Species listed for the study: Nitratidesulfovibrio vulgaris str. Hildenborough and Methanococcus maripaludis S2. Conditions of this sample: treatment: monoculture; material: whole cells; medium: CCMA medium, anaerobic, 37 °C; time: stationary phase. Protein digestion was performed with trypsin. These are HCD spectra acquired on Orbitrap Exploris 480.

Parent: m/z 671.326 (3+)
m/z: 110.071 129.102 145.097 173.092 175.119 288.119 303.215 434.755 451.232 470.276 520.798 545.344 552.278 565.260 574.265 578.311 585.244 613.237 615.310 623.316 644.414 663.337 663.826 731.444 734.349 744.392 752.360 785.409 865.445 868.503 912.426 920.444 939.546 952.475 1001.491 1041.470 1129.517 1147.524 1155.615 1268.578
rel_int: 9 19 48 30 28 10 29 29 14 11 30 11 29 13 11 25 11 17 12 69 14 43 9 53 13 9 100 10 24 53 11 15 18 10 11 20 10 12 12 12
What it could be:
1. TADQTKVSDNSLEATFER [99%]
Chemical formula: C83H134N24O34 | Monoisotopic mass: 2010.9494 Da | Intensity explained: 50% | Bonds covered: 10 of 17 | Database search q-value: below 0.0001 | Precursor neutral mass: 2010.956 Da | Order not fixed by the main ion series: T1-A2, Q4-V7, S8-N10, F16-E17
Marked peaks: y6 (752.360) | y5 (623.316) | a2 (145.097) | b2 (173.092) | y4 (552.278) | y1 (175.119) | y7 (865.445) | y16^2 (920.444) | y3 (451.232) | y6-H2O (734.349) | b11-H2O^2 (565.260) | y11 (1268.578) | b11 (1147.524) | b11^2 (574.265) | y8 (952.475) | b11-H2O (1129.517) | b3 (288.119) | b7 (744.392)